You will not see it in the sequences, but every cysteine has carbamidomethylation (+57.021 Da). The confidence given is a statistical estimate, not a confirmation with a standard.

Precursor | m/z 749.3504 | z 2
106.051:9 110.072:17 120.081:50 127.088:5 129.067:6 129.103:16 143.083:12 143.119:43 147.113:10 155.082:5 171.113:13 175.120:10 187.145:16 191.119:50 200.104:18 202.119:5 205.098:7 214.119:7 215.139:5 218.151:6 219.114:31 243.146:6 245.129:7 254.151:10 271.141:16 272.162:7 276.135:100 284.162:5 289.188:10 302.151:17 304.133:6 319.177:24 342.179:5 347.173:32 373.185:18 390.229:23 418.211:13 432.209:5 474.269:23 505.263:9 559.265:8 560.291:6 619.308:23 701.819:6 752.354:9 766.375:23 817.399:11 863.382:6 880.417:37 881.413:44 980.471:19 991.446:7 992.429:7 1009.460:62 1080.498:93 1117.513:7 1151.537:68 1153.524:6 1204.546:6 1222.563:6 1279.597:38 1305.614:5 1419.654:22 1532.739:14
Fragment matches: y1 at 147.113, y2 at 218.151, y3 at 289.188, y5 at 505.263, y6 at 619.308, y7 at 766.375, y8 at 880.417, y9 at 1009.460, y10 at 1080.498, y11 at 1151.537, y12 at 1222.563, y13 at 1279.597, b2 at 219.114, b3 at 276.135, b4 at 347.173, b5 at 418.211, y1-18 at 129.103, y3-17 at 272.162, y9-18 at 991.446, y9-17 at 992.429, a2 at 191.119, a4 at 319.177, internal-GA at 129.067, internal-AA at 143.083, internal-GAA at 200.104, internal-FG at 205.098, internal-AAA at 214.119, internal-GAAA at 271.141, Imm-F at 120.081
Call: AFGAAAENFNDTAAK
Confidence in the match: 0.99
Mods: none; Molecular formula: C65H96N18O23; Order not fixed by the main ion series: A1-F2, D11-T12

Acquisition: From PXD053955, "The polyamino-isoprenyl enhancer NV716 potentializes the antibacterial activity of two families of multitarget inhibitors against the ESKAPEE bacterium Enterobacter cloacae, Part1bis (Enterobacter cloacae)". Sample species: Enterobacter cloacae. Enzyme: trypsin. The instrument was Q Exactive Plus. Note that fragments of known charge are reported as if singly charged.